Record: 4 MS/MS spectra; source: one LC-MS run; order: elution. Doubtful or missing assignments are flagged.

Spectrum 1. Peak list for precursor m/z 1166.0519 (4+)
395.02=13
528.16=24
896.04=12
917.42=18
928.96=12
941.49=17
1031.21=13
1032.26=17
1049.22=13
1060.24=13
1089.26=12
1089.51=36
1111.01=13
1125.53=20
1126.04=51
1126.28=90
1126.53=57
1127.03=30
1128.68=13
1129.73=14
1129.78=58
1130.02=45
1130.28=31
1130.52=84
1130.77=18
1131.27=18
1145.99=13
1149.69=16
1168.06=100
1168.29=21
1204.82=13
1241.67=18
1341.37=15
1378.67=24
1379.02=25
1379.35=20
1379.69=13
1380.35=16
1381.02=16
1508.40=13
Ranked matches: {"HVIADQEVMETNRVESVEPSENEASKELEPEM(ox)EFEIEPDK isolated at M+2": "25%", "GGILKVWNM(ox)DTFMPVGEMKGHDSPINAIC(cam)VNSTHIFTAADDR": "20%", "another sequence or form": "55%"}
Annotated peaks for the leading candidate: 941.49 y24+++ | 1126.28 b20++ | 1508.40 y39+++ or y12

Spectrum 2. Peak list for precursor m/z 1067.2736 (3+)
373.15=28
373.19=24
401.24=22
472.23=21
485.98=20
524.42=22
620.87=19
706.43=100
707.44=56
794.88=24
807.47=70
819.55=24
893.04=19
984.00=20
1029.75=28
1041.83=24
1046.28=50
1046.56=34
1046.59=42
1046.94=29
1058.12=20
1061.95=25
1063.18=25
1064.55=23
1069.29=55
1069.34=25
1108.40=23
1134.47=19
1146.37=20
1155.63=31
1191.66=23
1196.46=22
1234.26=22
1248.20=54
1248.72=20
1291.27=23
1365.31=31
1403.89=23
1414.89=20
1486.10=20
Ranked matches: {"ISLGLPVGAVINC(cam)ADNTGAKNLYIISVKGIK isolated at M+1": "50%", "ISLGLPVGAVINC(cam)ADNTGAKN(deam)LYIISVKGIK": "5%", "another sequence or form": "45%"}
Either deamidation, or the instrument picked a heavier isotope.
Annotated peaks for the leading candidate: 1134.47 b12 | 1196.46 y22++ | 1414.89 y27++

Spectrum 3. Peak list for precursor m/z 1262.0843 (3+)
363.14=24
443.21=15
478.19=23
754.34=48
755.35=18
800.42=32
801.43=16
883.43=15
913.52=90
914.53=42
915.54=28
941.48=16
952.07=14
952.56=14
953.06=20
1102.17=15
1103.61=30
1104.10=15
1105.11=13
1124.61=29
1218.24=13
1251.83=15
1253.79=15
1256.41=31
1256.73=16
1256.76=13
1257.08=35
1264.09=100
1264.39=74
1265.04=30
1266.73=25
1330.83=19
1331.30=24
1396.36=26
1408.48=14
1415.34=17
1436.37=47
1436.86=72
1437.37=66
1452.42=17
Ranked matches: unassigned

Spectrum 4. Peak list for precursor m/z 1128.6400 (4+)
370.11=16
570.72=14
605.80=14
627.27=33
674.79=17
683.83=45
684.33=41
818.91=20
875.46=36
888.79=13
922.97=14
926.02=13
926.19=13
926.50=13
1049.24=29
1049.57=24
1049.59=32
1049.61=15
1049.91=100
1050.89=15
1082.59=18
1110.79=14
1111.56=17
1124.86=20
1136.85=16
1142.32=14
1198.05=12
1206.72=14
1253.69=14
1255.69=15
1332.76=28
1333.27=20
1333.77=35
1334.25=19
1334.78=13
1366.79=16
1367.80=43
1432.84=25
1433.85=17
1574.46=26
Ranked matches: none found

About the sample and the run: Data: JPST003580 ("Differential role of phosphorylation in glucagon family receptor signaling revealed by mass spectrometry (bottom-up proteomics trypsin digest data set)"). The analysed material came from Homo sapiens. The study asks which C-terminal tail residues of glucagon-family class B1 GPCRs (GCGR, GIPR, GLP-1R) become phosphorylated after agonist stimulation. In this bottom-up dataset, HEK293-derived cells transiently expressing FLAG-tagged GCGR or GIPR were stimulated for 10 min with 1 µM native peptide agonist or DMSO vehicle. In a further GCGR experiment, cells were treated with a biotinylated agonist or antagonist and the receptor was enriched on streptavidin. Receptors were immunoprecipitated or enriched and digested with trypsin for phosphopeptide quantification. Conditions of this sample: strain: FreeStyle 293-F; material: cells; treatment: GIP (1-42); dose: 1 µM; time: 10 min. Digestion: trypsin. Fragment tolerance: 0.5 m/z.